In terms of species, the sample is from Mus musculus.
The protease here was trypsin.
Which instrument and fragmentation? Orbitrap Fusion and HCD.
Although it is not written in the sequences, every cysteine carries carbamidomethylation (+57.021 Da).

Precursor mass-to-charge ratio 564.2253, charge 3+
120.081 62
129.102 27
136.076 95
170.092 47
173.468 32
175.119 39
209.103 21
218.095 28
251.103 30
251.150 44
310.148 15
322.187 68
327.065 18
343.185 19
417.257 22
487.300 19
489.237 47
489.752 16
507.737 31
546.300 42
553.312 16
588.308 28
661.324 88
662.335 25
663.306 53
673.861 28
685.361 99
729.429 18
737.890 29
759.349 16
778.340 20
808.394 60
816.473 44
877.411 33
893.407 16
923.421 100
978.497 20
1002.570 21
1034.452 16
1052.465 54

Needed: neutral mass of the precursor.
The neutral mass is 1689.654 Da, from (m/z − 1.00728) × 3.

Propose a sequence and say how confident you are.
1. NMDDYEDFDEK[GG]R: 0.99

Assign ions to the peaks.
y6 923.421, immonium Y 136.076, y4 661.324, immonium F 120.081, y5 808.394, y7 1052.465, y3 546.300, y1 175.119, a2 218.095, y2 417.257, y7-H2O 1034.452

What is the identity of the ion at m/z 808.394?
m/z: 808.394 | Ion: y5 | Description: the last 5 residues (FDEKR), charge 1+

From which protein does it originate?
G-protein coupled receptor-associated protein LMBRD2 (Lmbrd2, Q8C561), residues 286 to 297.